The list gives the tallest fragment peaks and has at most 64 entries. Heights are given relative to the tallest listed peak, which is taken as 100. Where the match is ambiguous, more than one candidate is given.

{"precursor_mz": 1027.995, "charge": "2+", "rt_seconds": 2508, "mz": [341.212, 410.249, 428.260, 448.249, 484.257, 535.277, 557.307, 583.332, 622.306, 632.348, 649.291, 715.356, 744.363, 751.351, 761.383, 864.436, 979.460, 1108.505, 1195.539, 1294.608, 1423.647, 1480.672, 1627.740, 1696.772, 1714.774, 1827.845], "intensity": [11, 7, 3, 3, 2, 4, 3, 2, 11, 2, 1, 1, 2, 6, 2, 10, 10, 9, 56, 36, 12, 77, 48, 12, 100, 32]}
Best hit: NILSFGEVSEDLESSSVDK [very strong, 99%]
Molecular formula: C87H139N21O36 | Share of listed intensity explained: 93% | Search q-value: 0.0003 | Precursor neutral mass: 2053.975 Da | Residues the ladder does not order: N1-I2, S15-K19
Peak labels: 535.277 y(5), 557.307 b(5)-H2O, 622.306 y(6), 632.348 b(6), 744.363 b(7)-NH3, 751.351 y(7), 761.383 b(7), 864.436 y(8), 979.460 y(9), 1108.505 y(10), 1195.539 y(11), 1294.608 y(12), 1423.647 y(13), 1480.672 y(14), 1627.740 y(15), 1696.772 y(16)-H2O, 1714.774 y(16), 1827.845 y(17)

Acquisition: The specimen is from Arabidopsis thaliana. Experimental condition: strain: Col-0; time: 2.5 weeks growth; medium: soil, 16 hour photoperiod. The enzyme used for digestion was trypsin. Spectra from Q Exactive.